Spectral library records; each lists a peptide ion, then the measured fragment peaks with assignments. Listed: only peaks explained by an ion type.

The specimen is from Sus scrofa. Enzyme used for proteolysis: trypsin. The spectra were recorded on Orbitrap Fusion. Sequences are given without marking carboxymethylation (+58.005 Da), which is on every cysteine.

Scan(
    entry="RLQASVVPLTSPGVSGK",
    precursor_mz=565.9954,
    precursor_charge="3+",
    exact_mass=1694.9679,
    mzs=[655.393,754.461,942.529,732.393,544.313,726.466,627.398,631.345,183.150,471.770,556.325,845.477,538.314,462.765,291.168,211.146,204.136,924.519,269.660,526.302,312.194,377.732,159.077,469.291,294.183,319.194,964.596,147.114,341.185],
    intensities=[100.00,85.40,66.11,46.95,44.04,42.26,29.42,22.09,21.70,19.95,18.44,16.43,15.62,12.06,9.54,9.38,8.90,7.09,6.27,5.14,5.11,4.79,4.15,4.00,3.69,3.52,3.35,3.15,2.96],
    annotation=["b6","b7","y10","y8","y6","a7","a6","y7","internal-PL-CO","y10++","b5","y9","b5-H2O","y10-H2O++","y3","internal-PL","y2","y10-H2O","b5-H2O++","y6-H2O","internal-PLT","b7++","internal-AS","b4","internal-PLT-H2O","b6-H2O++","b9","y1","internal-SPGV"]
)
Confidence: 0.99

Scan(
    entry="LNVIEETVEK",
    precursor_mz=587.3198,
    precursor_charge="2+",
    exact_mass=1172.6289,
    mzs=[228.135,734.359,847.440,946.508,327.204,129.103,211.109,183.114,147.113,200.140,605.316,476.272,1060.549,276.157,130.087,716.348,201.124,186.125,375.225,258.145,459.208,880.476,173.129,243.135,214.120,360.142],
    intensities=[100.00,83.11,77.20,48.02,26.76,25.07,22.66,19.23,18.80,16.16,15.94,15.91,14.25,13.64,11.40,11.00,10.50,10.36,8.01,7.54,7.14,5.64,5.54,5.29,5.19,4.93],
    annotation=["b2","y6","y7","y8","b3","y1-H2O","b2-NH3","internal-TV-H2O","y1","a2","y5","y4","y9","y2","y1-NH3","y6-H2O","internal-TV","internal-NV-CO","y3","y2-H2O","internal-EETV","b8-H2O","internal-TV-CO","internal-IE","internal-NV","internal-EET"]
)
Confidence: 0.99

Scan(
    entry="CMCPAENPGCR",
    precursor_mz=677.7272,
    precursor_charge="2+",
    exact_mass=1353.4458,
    mzs=[901.389,265.068,293.063,1062.404,490.210,604.254,733.299,451.198,804.336,531.706,134.027,175.119,298.141,454.079,141.103,169.097,426.085],
    intensities=[100.00,41.85,31.27,28.69,28.32,27.71,19.01,17.98,14.64,11.61,11.25,8.64,6.55,6.53,4.92,3.83,3.81],
    annotation=["y8","a2","b2","y9","y4","y5","y6","y8++","y7","y9++","a1","y1","internal-PAE","b3","internal-PA-CO","internal-PA","a3"]
)
Confidence: 0.99